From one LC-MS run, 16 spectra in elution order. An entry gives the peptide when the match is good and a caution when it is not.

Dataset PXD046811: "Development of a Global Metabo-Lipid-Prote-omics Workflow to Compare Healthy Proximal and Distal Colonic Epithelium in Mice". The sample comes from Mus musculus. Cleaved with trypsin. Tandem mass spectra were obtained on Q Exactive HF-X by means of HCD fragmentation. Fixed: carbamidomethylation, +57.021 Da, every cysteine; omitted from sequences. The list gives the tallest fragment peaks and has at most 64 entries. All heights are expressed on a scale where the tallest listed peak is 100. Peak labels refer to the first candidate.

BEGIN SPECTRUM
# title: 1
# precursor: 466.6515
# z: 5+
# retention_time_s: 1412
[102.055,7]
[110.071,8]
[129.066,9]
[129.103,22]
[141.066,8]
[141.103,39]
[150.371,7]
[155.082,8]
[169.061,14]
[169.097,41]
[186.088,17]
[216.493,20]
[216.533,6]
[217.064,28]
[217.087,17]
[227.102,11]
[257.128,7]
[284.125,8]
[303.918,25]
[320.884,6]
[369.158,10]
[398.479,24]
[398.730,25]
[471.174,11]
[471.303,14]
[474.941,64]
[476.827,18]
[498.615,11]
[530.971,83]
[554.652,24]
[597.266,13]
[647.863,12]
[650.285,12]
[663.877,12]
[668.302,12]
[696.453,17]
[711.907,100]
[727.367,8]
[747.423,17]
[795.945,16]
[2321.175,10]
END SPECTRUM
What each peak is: 471.303 y4; 696.453 y6; 476.827 y8^2+; 711.907 y12^2+; 474.941 y12^3+; 747.423 y13^2+; 498.615 y13^3+; 795.945 y14^2+; 530.971 y14^3+; 554.652 y15^3+; 186.088 b2; 257.128 b3; 597.266 b7; 668.302 b8; 129.103 y1-18; 169.061 b2-17; 650.285 b8-18; 129.066 AG internal; 141.103 AP-28 internal; 155.082 GP internal; 169.097 AP internal; 227.102 PE internal; 284.125 GPE internal; 471.174 PEED internal; 727.367 PEEDKK internal; 102.055 immonium E
Assignment: GQAGPEGAAPAPEEDKKPKPARK (confidence 0.90)
Protein: Hypoxia up-regulated protein 1 (Hyou1, Q9JKR6)

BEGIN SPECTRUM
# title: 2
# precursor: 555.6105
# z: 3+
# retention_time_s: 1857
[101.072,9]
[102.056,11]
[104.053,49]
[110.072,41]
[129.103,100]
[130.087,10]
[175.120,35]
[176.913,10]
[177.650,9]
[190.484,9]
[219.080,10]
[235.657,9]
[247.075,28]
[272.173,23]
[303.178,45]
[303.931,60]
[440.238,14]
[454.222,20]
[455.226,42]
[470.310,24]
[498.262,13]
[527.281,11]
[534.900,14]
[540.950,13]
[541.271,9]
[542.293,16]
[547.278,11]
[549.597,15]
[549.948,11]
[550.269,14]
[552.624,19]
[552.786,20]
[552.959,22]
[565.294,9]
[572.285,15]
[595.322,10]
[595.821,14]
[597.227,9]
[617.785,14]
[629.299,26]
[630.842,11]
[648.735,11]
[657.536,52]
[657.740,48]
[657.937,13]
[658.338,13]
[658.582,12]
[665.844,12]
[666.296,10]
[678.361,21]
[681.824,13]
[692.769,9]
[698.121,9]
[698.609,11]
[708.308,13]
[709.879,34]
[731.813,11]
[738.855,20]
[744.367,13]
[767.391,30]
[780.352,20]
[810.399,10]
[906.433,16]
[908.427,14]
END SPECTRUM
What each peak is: 175.120 y1; 470.310 y4; 235.657 y4^2+; 595.322 y10^2+; 630.842 y11^2+; 709.879 y13^2+; 767.391 y14^2+; 247.075 b2; 665.844 y12-17^2+; 219.080 a2; 549.597 parent-18^3+; 455.226 DNPK internal; 101.072 immonium Q; 104.053 immonium M; 110.072 immonium H; 595.821 y10^2+ isotope
Assignment: MDASAHDNPKQPVVR (confidence 0.90)
Protein: WD repeat-containing protein 47 (Wdr47, Q8CGF6)

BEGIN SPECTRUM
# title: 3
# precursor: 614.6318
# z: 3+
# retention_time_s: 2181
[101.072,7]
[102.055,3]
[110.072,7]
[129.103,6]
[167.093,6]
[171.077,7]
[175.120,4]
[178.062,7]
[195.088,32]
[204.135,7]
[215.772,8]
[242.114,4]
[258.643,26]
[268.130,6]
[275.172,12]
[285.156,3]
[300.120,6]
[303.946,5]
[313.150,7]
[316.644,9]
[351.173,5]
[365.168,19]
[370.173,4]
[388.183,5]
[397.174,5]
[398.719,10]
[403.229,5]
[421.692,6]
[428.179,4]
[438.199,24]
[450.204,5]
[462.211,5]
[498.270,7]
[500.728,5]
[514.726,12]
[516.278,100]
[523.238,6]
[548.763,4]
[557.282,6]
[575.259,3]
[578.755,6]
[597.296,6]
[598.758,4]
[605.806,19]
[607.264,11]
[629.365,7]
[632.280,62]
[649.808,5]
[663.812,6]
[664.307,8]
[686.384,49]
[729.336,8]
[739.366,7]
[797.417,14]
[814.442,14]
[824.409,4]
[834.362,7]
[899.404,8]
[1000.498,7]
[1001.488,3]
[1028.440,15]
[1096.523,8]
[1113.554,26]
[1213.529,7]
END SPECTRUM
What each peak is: 438.199 y8^2+; 285.156 b3; 398.719 b8^2+; 605.806 b13^2+; 129.103 y1-18; 1028.440 y11-18; 514.726 y11-18^2+; 578.755 y12-18^2+; 268.130 b3-17; 101.072 immonium Q; 102.055 immonium E
Assignment: LNGPAKSQGGGNEADPMAK (confidence 0.60)

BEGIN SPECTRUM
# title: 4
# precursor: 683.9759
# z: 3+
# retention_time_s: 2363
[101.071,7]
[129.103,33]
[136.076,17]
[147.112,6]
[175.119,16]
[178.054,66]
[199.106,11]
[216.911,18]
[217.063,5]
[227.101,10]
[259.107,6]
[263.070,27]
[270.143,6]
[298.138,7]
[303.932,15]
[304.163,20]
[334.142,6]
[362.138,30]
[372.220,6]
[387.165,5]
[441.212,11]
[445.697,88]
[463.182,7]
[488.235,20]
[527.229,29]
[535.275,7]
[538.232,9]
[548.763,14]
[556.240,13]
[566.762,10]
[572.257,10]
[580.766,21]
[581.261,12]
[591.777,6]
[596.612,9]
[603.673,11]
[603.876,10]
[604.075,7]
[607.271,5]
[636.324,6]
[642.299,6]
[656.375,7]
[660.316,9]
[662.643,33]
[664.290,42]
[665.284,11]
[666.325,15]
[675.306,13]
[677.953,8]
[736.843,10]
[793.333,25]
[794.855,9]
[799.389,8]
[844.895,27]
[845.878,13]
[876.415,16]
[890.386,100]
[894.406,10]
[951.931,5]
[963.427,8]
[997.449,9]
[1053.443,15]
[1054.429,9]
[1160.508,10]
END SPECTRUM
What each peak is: 175.119 y1; 304.163 y2; 607.271 y5; 664.290 y6; 793.333 y7; 890.386 y8; 445.697 y8^2+; 1053.443 y9; 527.229 y9^2+; 736.843 y12^2+; 844.895 y14^2+; 951.931 y16^2+; 263.070 b2; 362.138 b3; 463.182 b4; 997.449 b8; 580.766 b9^2+; 298.138 b3-64; 572.257 b9-17^2+; 334.142 a3; 662.643 parent-64^3+; 199.106 PE-28 internal; 227.101 PE internal; 136.076 immonium Y
Assignment: M[Oxidation]DVTDKYKYPEGSSEER (confidence 0.99)
Protein: Protein-glutamine gamma-glutamyltransferase E (Tgm3, Q08189)

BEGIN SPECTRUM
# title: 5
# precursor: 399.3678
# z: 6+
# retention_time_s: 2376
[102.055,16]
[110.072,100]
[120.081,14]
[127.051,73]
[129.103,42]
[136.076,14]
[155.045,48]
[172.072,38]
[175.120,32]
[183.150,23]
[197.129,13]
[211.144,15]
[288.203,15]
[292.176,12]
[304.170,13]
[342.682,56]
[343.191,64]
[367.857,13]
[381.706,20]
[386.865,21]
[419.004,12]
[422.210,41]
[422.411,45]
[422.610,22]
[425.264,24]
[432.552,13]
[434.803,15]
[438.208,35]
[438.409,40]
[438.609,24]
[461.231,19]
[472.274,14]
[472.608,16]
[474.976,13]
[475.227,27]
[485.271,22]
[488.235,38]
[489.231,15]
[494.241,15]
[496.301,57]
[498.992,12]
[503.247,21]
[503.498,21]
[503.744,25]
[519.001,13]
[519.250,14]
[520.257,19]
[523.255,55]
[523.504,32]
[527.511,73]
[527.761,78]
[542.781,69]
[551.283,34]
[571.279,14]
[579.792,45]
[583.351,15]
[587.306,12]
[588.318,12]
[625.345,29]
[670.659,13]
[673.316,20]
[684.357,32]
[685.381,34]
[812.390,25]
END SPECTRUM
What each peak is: 175.120 y1; 288.203 y2; 425.264 y3; 496.301 y4; 625.345 y5; 381.706 y6^2+; 551.283 y9^2+; 367.857 y9^3+; 579.792 y10^2+; 386.865 y10^3+; 432.552 y11^3+; 670.659 y17^3+; 304.170 y5-18^2+; 494.241 y8-17^2+; 571.279 y10-17^2+; 102.055 immonium E; 110.072 immonium H
Assignment: IGNPLDRDTNHGPQNHEAHLR (confidence 0.99)
Protein: Cytosolic 10-formyltetrahydrofolate dehydrogenase (Aldh1l1, Q8R0Y6)

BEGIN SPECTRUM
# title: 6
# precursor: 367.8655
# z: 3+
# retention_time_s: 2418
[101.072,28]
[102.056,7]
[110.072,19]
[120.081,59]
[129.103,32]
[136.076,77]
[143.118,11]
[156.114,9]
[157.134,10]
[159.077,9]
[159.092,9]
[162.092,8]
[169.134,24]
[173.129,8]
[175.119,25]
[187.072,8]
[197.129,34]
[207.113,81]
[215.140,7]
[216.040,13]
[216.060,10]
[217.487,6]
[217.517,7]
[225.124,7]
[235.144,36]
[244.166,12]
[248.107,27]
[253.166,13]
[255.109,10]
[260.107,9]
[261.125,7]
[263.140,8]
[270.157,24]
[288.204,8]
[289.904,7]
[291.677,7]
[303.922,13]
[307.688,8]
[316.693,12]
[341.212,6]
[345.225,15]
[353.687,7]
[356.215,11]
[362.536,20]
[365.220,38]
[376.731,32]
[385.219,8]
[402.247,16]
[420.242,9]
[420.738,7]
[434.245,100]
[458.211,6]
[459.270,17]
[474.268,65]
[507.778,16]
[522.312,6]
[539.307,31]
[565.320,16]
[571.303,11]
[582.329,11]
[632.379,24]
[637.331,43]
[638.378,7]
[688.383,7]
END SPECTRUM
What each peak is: 175.119 y1; 291.677 y5^2+; 341.212 y6^2+; 376.731 y7^2+; 434.245 y8^2+; 507.778 y9^2+; 565.320 y5-17; 207.113 a2; 120.081 immonium F
Assignment: SFDAVGPRPR (confidence 0.90)

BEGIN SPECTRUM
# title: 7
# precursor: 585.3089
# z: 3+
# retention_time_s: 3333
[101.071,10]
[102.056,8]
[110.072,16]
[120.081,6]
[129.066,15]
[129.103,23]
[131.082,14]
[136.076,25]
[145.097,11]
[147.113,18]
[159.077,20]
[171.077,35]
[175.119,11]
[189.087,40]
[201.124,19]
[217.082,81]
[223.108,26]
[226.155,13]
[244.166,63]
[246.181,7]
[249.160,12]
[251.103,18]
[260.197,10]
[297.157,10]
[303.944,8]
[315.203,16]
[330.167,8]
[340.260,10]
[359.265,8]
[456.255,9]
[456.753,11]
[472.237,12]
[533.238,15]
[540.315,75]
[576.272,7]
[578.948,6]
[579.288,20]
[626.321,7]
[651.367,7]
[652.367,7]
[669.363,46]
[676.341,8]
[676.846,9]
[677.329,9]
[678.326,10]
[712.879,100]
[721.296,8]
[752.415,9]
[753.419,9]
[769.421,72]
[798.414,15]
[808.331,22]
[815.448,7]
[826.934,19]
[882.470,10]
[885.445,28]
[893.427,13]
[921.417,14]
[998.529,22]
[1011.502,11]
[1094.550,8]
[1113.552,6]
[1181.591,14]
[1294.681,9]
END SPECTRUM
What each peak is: 147.113 y1; 244.166 y2; 315.203 y3; 540.315 y5; 669.363 y12^2+; 712.879 y13^2+; 769.421 y14^2+; 826.934 y15^2+; 217.082 b2; 330.167 b3; 129.103 y1-18; 226.155 y2-18; 189.087 a2; 201.124 LS internal; 297.157 PQA internal; 101.071 immonium Q; 102.056 immonium E
Assignment: TDLSGQELVRDPQAPK (confidence 0.99)
Protein: Insulin-like peptide INSL5 (Insl5, Q9WUG6)

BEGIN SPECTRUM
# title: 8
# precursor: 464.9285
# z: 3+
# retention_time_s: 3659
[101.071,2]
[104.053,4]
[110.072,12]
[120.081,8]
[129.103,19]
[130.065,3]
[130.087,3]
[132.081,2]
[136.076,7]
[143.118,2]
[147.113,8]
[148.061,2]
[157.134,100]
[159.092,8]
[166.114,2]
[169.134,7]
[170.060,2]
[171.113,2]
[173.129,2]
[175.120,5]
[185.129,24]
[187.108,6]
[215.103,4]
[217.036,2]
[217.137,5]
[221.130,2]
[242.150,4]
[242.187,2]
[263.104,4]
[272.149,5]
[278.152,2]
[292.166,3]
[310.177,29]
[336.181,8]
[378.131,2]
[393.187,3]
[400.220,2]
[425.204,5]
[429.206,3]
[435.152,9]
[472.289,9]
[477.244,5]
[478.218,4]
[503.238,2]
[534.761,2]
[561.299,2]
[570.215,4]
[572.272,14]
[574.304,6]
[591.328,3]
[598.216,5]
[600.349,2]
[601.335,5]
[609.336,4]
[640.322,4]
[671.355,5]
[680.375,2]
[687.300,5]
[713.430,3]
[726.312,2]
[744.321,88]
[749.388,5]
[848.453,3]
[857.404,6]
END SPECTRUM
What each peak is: 147.113 y1; 477.244 y4; 574.304 y5; 671.355 y6; 336.181 y6^2+; 609.336 b6; 129.103 y1-18; 130.087 y1-17; 591.328 b6-18; 101.071 immonium Q; 104.053 immonium M; 110.072 immonium H
Assignment: IHSITGLPPAMQK (confidence 0.90)
Protein: Ubiquitin domain-containing protein UBFD1 (Ubfd1, Q78JW9)
Probably mixed in: ALGDFDYK/2 at m/z 464.73, with 185.129 b2; 242.150 b3; 310.177 y2; 425.204 y3; 572.272 y4; 687.300 y5; 744.321 y6; 857.404 y7

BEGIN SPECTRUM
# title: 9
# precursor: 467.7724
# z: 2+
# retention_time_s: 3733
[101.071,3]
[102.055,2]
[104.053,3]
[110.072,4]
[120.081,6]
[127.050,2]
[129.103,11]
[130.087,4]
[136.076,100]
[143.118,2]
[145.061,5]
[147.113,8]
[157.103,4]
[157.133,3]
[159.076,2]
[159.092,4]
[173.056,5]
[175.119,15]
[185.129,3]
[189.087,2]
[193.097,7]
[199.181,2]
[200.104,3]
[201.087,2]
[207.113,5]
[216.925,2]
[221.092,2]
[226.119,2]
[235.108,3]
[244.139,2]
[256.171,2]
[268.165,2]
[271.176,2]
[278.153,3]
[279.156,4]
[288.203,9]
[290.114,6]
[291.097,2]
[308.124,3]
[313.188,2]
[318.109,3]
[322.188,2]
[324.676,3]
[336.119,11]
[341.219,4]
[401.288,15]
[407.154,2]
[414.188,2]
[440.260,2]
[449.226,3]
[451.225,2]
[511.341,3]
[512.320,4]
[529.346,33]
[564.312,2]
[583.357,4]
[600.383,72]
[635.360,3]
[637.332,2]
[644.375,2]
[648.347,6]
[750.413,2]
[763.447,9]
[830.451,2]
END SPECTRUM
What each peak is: 147.113 y1; 637.332 y5; 750.413 y6; 185.129 b2; 129.103 y1-18; 130.087 y1-17; 157.133 a2; 101.071 immonium Q; 120.081 immonium F
Assignment: LAIQFTNK (confidence 0.90)
Protein: FAST kinase domain-containing protein 5, mitochondrial (Fastkd5, Q7TMV3)
Probably mixed in: DGYAQILR/2 at m/z 468.25, with 173.056 b2; 175.119 y1; 288.203 y2; 336.119 b3; 401.288 y3; 407.154 b4; 529.346 y4; 600.383 y5; 763.447 y6

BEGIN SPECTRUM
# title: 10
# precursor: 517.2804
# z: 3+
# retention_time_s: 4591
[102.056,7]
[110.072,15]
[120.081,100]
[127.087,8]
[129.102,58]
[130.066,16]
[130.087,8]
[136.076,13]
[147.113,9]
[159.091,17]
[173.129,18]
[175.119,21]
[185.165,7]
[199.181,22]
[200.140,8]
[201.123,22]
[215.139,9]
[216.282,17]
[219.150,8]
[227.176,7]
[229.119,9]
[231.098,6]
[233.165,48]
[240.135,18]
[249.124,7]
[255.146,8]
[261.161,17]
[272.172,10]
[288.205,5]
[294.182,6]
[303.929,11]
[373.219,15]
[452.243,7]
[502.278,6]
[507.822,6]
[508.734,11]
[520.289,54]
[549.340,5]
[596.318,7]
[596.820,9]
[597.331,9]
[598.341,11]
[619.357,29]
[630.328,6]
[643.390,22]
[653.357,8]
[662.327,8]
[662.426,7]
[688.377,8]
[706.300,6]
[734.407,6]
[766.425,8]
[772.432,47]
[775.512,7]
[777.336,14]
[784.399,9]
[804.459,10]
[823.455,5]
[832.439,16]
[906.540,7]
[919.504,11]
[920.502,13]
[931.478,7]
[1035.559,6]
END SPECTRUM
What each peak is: 175.119 y1; 272.172 y2; 373.219 y3; 520.289 y4; 619.357 y5; 766.425 y6; 823.455 y7; 920.502 y8; 662.327 y11^2+; 227.176 b2; 630.328 b5; 784.399 b7; 931.478 b8; 255.146 y2-17; 502.278 y4-18; 452.243 y8-17^2+; 199.181 a2; 120.081 immonium F
Assignment: LLKDCPGFVFTPR (confidence 0.99)
Protein: Guanylate cyclase soluble subunit alpha-1 (Gucy1a1, Q9ERL9)

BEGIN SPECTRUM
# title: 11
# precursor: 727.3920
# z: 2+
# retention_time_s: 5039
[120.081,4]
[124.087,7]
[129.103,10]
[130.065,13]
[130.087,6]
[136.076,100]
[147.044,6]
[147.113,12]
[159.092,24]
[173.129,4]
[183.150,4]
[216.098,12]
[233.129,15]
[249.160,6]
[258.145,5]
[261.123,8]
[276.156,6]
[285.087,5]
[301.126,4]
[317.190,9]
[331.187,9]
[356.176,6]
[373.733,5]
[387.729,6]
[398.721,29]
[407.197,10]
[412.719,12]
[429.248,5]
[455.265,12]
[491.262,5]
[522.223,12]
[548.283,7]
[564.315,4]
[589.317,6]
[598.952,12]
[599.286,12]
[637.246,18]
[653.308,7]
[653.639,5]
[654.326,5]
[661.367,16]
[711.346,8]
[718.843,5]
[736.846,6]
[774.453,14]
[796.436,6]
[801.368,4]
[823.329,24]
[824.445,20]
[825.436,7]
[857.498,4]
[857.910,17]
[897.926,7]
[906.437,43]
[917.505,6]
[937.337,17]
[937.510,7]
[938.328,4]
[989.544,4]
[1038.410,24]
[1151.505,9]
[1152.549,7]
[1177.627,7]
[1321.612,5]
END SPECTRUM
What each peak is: 917.505 y8; 1177.627 y10; 589.317 y10^2+; 249.160 a2; 136.076 immonium Y
Assignment: IYPYDSLIVTNR (confidence 0.60)

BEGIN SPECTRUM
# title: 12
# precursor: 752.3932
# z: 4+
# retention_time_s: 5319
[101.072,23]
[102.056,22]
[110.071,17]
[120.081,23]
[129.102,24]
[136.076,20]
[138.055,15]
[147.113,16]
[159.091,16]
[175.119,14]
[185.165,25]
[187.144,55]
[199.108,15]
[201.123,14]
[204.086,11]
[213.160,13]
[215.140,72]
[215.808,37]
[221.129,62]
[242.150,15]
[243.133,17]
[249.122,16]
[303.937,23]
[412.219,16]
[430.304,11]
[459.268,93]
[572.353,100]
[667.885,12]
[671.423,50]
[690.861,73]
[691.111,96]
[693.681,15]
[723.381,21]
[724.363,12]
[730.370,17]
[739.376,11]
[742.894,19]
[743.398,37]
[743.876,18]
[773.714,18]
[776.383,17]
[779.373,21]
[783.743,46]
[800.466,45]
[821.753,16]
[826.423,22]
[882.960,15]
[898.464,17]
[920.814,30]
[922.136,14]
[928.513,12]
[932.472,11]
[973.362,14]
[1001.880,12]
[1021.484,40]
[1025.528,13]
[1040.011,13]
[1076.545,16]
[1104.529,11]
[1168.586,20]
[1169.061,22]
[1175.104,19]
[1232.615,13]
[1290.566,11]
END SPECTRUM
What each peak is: 175.119 y1; 459.268 y4; 572.353 y5; 671.423 y6; 800.466 y7; 928.513 y8; 898.464 y23^3+; 922.136 y24^3+; 243.133 b2; 1040.011 b18^2+; 693.681 b18^3+; 1168.586 b20^2+; 779.373 b20^3+; 102.056 a1; 215.140 a2; 101.072 immonium Q; 110.071 immonium H
Assignment: EIAEAIKNHEELKVDEETQEVLGNLR (confidence 0.90)
Protein: 45 kDa calcium-binding protein (Sdf4, Q61112)

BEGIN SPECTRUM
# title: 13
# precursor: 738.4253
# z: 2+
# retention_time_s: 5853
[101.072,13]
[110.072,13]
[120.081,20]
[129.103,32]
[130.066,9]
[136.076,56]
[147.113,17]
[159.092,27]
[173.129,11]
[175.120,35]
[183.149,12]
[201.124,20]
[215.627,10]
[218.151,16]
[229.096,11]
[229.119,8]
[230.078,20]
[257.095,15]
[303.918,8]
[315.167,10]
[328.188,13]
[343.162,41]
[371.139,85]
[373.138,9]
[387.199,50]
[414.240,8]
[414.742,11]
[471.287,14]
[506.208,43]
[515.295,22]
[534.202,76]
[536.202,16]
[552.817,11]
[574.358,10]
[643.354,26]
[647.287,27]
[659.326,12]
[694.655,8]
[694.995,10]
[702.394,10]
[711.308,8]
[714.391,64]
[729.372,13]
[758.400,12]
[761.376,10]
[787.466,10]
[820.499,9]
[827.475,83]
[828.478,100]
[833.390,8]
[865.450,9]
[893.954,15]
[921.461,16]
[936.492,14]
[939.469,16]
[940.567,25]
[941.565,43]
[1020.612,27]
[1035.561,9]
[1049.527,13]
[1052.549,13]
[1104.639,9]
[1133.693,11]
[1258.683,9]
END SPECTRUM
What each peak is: 147.113 y1; 218.151 y2; 820.499 y7; 1020.612 y9; 1133.693 y10; 230.078 b2; 343.162 b3; 129.103 y1-18; 201.124 y2-17; 315.167 a3; 120.081 immonium F
Assignment: NDLISIKDIFVAK (confidence 0.90)
Protein: Protein Noxp20 (Fam114a1, Q9D281)

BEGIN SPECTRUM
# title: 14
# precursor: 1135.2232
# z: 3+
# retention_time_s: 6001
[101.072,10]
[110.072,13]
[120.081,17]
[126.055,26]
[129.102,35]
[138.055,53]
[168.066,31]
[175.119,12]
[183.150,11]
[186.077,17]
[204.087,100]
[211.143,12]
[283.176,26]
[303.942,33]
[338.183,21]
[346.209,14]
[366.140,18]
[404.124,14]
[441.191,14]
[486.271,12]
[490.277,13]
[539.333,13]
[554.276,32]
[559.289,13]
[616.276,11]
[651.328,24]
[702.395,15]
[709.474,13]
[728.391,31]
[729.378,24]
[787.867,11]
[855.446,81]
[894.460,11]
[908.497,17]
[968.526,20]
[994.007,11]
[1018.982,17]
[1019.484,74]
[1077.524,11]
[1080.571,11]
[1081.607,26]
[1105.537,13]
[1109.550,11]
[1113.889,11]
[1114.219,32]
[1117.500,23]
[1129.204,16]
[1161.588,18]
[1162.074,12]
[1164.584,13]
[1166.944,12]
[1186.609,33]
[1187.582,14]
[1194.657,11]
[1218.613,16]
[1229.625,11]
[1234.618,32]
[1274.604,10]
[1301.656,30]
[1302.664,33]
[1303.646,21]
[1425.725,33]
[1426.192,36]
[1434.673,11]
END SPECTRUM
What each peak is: 175.119 y1; 1186.609 y11; 441.191 b4; 554.276 b5; 651.328 b6; 1109.550 b19^2+; 490.277 b5-64; 1018.982 b18-18^2+; 1019.484 b18-17^2+; 1113.889 parent-64^3+; 1129.204 parent-18^3+; 110.072 immonium H; 120.081 immonium F; 1114.219 parent-64^3+ isotope
Assignment: HGM[Oxidation]VIPSMYNNLGLFINHYPNGVVTVNCAR (confidence 0.60)

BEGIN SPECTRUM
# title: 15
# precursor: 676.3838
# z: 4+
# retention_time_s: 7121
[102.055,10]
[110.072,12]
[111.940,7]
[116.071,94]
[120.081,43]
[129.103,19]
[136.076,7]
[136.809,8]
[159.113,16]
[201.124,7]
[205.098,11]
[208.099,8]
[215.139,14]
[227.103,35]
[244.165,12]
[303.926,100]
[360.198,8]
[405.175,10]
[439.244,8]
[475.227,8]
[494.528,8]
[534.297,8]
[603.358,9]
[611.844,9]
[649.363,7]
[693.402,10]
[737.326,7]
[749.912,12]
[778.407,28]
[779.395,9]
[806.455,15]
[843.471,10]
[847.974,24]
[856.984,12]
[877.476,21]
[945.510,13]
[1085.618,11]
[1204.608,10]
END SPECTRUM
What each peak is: 244.165 y2; 649.363 y5; 778.407 y6; 877.476 y7; 439.244 y7^2+; 1085.618 b10; 611.844 b11^2+; 749.912 b13^2+; 806.455 b14^2+; 856.984 b15^2+; 129.103 y1-18; 847.974 b15-18^2+; 102.055 immonium E; 110.072 immonium H; 136.076 immonium Y
Assignment: SSIDKNITLLHYLITIVENKYPK (confidence 0.90)
Protein: Disheveled-associated activator of morphogenesis 1 (Daam1, Q8BPM0)

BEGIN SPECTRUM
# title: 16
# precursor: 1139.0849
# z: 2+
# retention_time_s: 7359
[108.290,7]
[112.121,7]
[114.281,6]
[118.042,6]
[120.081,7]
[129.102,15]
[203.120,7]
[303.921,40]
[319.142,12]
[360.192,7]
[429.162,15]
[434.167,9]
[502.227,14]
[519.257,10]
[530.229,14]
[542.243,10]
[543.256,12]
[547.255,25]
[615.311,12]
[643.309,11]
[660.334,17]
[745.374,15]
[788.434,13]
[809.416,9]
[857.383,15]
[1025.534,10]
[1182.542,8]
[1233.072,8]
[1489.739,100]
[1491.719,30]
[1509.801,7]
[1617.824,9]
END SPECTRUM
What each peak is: 857.383 y6; 1182.542 y9; 1489.739 y12; 745.374 y12^2+; 1617.824 y13; 809.416 y13^2+; 547.255 b5; 660.334 b6; 788.434 b7; 530.229 b5-17; 643.309 b6-17; 519.257 a5; 319.142 GNF internal; 434.167 DGNF internal; 120.081 immonium F
Assignment: LDGNFLKPPIPLDLMMCFR (confidence 0.90)
Protein: Prolargin (Prelp, Q9JK53)